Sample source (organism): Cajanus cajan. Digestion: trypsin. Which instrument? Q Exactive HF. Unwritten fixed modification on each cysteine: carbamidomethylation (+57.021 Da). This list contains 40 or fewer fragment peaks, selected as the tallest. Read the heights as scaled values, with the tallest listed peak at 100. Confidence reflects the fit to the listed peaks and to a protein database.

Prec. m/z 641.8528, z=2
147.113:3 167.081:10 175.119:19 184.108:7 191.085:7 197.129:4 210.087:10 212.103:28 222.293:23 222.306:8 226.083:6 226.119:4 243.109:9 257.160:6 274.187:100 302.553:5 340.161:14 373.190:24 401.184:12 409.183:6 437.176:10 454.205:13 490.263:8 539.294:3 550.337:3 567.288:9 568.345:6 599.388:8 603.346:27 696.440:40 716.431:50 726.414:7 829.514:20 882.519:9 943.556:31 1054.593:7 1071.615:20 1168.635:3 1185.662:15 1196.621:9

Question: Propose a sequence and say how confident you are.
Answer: {"PNQNIILTDVR": "90%"}

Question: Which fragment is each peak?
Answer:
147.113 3 none
167.081 10 none
175.119 19 y1
184.108 7 a2
191.085 7 none
197.129 4 none
210.087 10 none
212.103 28 b2
222.293 23 none
222.306 8 none
226.083 6 none
226.119 4 none
243.109 9 internal-NQ
257.160 6 y2-NH3
274.187 100 y2
302.553 5 none
340.161 14 b3
373.190 24 none
401.184 12 none
409.183 6 none
437.176 10 b4-NH3
454.205 13 b4
490.263 8 y4
539.294 3 a5
550.337 3 none
567.288 9 b5
568.345 6 none
599.388 8 none
603.346 27 y5
696.440 40 none
716.431 50 y6
726.414 7 none
829.514 20 y7
882.519 9 none
943.556 31 y8
1054.593 7 y9-NH3
1071.615 20 y9
1168.635 3 y10-NH3
1185.662 15 y10
1196.621 9 none

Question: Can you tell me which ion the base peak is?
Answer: Assignment for m/z 274.187: y2, i.e. the last 2 residues (VR), charge 1+.

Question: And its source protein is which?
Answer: Sulfite reductase [ferredoxin], chloroplastic (KK1_021645, A0A151TLW0), residues 456 to 466.

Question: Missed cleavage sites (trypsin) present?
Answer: No, none.